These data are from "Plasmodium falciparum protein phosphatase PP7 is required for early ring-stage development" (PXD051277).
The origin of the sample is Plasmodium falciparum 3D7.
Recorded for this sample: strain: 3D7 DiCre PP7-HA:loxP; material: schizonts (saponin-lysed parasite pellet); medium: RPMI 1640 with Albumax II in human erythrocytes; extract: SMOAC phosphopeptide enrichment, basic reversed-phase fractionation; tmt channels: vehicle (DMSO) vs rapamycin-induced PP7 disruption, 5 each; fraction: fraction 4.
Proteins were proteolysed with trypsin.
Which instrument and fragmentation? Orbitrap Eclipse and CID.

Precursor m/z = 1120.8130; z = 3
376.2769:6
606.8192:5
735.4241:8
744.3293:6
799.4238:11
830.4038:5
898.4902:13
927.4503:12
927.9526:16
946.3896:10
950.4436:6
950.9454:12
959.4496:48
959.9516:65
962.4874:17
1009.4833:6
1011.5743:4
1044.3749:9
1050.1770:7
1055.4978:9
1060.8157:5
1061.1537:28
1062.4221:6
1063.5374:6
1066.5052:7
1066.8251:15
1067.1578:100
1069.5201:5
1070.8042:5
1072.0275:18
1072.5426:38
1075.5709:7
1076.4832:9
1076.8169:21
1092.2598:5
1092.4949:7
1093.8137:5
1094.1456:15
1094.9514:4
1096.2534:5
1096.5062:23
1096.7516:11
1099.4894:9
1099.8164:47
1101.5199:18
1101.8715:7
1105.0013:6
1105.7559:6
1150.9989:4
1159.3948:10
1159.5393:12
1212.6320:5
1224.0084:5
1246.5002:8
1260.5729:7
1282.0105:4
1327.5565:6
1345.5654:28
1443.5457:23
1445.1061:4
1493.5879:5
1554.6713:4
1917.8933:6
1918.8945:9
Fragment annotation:
ion	m/z
y(1)	376.2769
y(4)	799.4238
y(5)	962.4874
y(6)	1075.5709
y(7)	1212.6320
y(7)(2+)	606.8192
y(13)	1917.8933
y(13)(2+)	959.4496
y(16)(2+)	1101.5199
b(7)	1044.3749
b(8)	1159.3948
b(11)	1443.5457
y(4)-CH4SO	735.4241
y(5)-CH4SO	898.4902
y(6)-CH4SO	1011.5743
y(13)-CH4SO(2+)	927.4503
y(13)-H2O(2+)	950.4436
y(13)-NH3(2+)	950.9454
y(16)-CH4SO(2+)	1069.5201
b(5)-H3PO4	744.3293
b(7)-H3PO4	946.3896
b(10)-H3PO4	1246.5002
b(11)-H3PO4	1345.5654
b(19)-H3PO4(2+)	1150.9989
precursor-CH4SO(3+)	1099.4894
y(13)-CH4SO(2+) 13C	927.9526
y(13)(2+) 13C	959.9516
y(13) 13C	1918.8945
Possible identities:
1. [TMT6plex]-NC[Carbamidomethyl]NGS[Phospho]SDDANVPYENSDHLYFM[Oxidation]EK[TMT6plex], 70%
2. [TMT6plex]-NC[Carbamidomethyl]NGSS[Phospho]DDANVPYENSDHLYFM[Oxidation]EK[TMT6plex], 20%
From protein: AP2 domain transcription factor (PF3D7_0604100, C6KSN9)
Protein positions: 1837-1860
Organism: Plasmodium falciparum